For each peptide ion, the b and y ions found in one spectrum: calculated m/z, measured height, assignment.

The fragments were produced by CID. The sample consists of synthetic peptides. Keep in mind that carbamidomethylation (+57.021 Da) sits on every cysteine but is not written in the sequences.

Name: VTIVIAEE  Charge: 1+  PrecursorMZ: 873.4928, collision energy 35
277.103   1% y2+
314.207   8% b3+
348.140   2% y3+
413.276   34% b4+
461.224   17% y4+
526.360   42% b5+
560.293   16% y5+
597.397   44% b6+
673.377   8% y6+
726.440   100% b7+
774.424   6% y7+

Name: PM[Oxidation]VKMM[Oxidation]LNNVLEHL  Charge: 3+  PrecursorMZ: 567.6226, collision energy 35
245.095   9% b2+
269.161   20% y2+
305.682   2% y5++
344.164   14% b3+
362.703   5% y6++
375.671   2% b6++
398.203   11% y3+
419.725   7% y7++
432.213   11% b7++
472.259   9% b4+
476.267   9% y8++
489.234   20% b8++
511.287   57% y4+
546.256   100% b9++
549.784   61% y9++
595.790   20% b10++
603.299   2% b5+
610.356   20% y5+
652.332   16% b11++
679.352   11% y11++
716.853   39% b12++
724.399   23% y6+
728.886   32% y12++
750.335   7% b6+
785.383   27% b13++
802.404   23% y13++
838.442   11% y7+
863.419   5% b7+
951.526   5% y8+

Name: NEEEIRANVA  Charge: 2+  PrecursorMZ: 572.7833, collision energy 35
189.123   3% y2+
244.093   8% b2+
373.135   5% b3+
374.203   3% y4+
478.725   22% b8++
502.178   8% b4+
515.762   2% y9++
528.259   100% b9++
530.305   17% y5+
615.262   8% b5+
643.389   7% y6+
771.363   7% b6+
772.431   9% y7+
842.400   4% b7+
901.474   17% y8+
956.443   12% b8+

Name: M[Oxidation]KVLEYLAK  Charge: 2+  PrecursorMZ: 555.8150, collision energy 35
218.150   7% y2+
244.649   3% b4++
276.138   31% b2+
312.174   3% y5++
331.234   6% y3+
368.716   1% y6++
375.206   34% b3+
390.702   1% b6++
418.250   1% y7++
447.244   3% b7++
482.297   10% y8++
488.290   15% b4+
494.297   38% y4+
617.333   16% b5+
623.340   25% y5+
736.424   100% y6+
780.396   6% b6+
835.492   96% y7+
893.480   15% b7+
963.587   7% y8+
964.517   24% b8+

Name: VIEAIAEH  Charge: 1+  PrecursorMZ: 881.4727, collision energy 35
285.119   14% y2+
342.202   15% b3+
356.156   58% y3+
413.239   60% b4+
469.241   26% y4+
526.324   43% b5+
540.278   48% y5+
597.361   73% b6+
669.320   30% y6+
726.403   100% b7+
782.404   2% y7+

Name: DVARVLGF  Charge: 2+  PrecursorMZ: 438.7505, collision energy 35
166.086   35% y1+
215.103   31% b2+
223.108   69% y2+
286.140   3% b3+
327.700   2% b6++
336.192   13% y3+
356.211   2% b7++
381.237   3% y7++
541.309   17% b5+
591.361   8% y5+
654.393   100% b6+
662.398   99% y6+
711.415   33% b7+

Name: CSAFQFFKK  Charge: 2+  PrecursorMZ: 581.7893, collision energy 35
248.070   21% b2+
275.208   19% y2+
285.176   2% y4++
319.107   52% b3+
349.205   2% y5++
422.276   32% y3+
422.739   19% y6++
458.258   24% y7++
466.175   16% b4+
501.774   29% y8++
508.737   13% b8++
569.345   68% y4+
594.234   10% b5+
697.403   52% y5+
741.302   17% b6+
844.472   99% y6+
888.371   34% b7+
915.509   100% y7+
1002.541   17% y8+
1016.466   23% b8+

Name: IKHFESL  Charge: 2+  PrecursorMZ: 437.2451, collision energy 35
132.102   12% y1+
219.134   46% y2+
242.186   29% b2+
328.182   5% b5++
348.177   10% y3+
371.698   84% b6++
379.245   15% b3+
380.703   100% y6++
495.245   11% y4+
526.314   21% b4+
632.304   80% y5+
655.356   49% b5+
742.388   24% b6+
760.399   44% y6+

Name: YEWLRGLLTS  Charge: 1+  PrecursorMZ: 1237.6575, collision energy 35
479.193   6% b3+
592.277   5% b4+
646.388   5% y6+
748.378   32% b5+
759.472   3% y7+
805.399   6% b6+
918.483   6% b7+
945.552   100% y8+
1031.567   11% b8+
1074.594   1% y9+
1132.615   35% b9+

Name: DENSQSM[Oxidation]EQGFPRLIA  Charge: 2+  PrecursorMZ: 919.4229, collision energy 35
359.120   1% b3+
446.152   2% b4+
472.324   2% y4+
569.377   100% y5+
574.210   3% b5+
661.242   2% b6+
696.851   2% y12++
716.445   9% y6+
740.367   3% y13++
761.815   6% b13++
773.467   23% y7+
797.388   7% y14++
808.278   2% b7+
818.357   24% b14++
861.909   3% y15++
874.899   81% b15++
901.525   17% y8+
937.320   2% b8+
1030.568   8% y9+
1065.379   9% b9+
1122.400   4% b10+
1177.603   4% y10+
1264.635   13% y11+
1269.469   45% b11+
1366.522   1% b12+
1392.694   2% y12+
1479.726   2% y13+
1522.623   2% b13+

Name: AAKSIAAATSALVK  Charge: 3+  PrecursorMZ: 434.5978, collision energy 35
143.081   12% b2+
147.113   11% y1+
215.655   1% y4++
246.181   11% y2+
259.171   1% y5++
271.176   25% b3+
307.187   40% b7++
309.695   33% y6++
342.706   65% b8++
345.213   29% y7++
358.208   4% b4+
359.265   11% y3+
380.732   13% y8++
393.229   46% b9++
416.250   10% y9++
471.293   29% b5+
472.264   12% b11++
472.792   2% y10++
516.308   2% y11++
517.334   49% y5+
528.806   13% b12++
542.330   100% b6+
578.340   23% b13++
580.356   7% y12++
613.367   59% b7+
615.874   5% y13++
618.382   87% y6+
684.404   18% b8+
689.419   23% y7+
760.456   7% y8+

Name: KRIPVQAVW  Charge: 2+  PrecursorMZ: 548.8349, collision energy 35
205.097   7% y1+
285.203   2% b2+
297.708   1% b5++
304.166   5% y2+
361.737   4% b6++
375.203   3% y3+
397.256   15% b7++
398.287   5% b3+
446.790   100% b8++
495.340   3% b4+
503.261   1% y4+
594.409   5% b5+
699.382   2% y6+
722.467   10% b6+
793.504   9% b7+
812.466   2% y7+
892.573   14% b8+

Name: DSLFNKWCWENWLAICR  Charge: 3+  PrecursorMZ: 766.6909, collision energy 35
316.150   4% b3+
316.681   1% y5++
335.150   20% y2+
353.182   1% b6++
409.721   2% y6++
446.222   1% b7++
448.234   41% y3+
463.219   3% b4+
466.742   5% y7++
519.271   100% y4+
526.237   4% b8++
531.263   4% y8++
577.262   5% b5+
619.277   6% b9++
624.303   9% y9++
632.355   82% y5+
683.798   17% b10++
704.318   7% y10++
705.357   13% b6+
740.819   20% b11++
797.358   11% y11++
818.434   21% y6+
833.859   86% b12++
861.406   13% y12++
890.401   66% b13++
891.436   25% b7+
918.427   28% y13++
925.920   43% b14++
932.477   23% y7+
982.462   31% b15++
991.961   34% y14++
1048.503   18% y15++
1051.467   11% b8+
1061.520   6% y8+
1062.477   13% b16++
1092.019   3% y16++
1237.546   4% b9+
1247.599   2% y9+
1366.589   4% b10+
1480.631   3% b11+

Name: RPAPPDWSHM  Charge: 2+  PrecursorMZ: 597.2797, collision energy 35
254.161   13% b2+
287.117   33% y2+
325.198   7% b3+
374.149   13% y3+
410.709   13% b7++
519.304   7% b5+
522.754   100% b9++
560.229   67% y4+
634.331   80% b6+
820.410   27% b7+
869.361   20% y7+
907.442   60% b8+
940.398   13% y8+
1044.501   13% b9+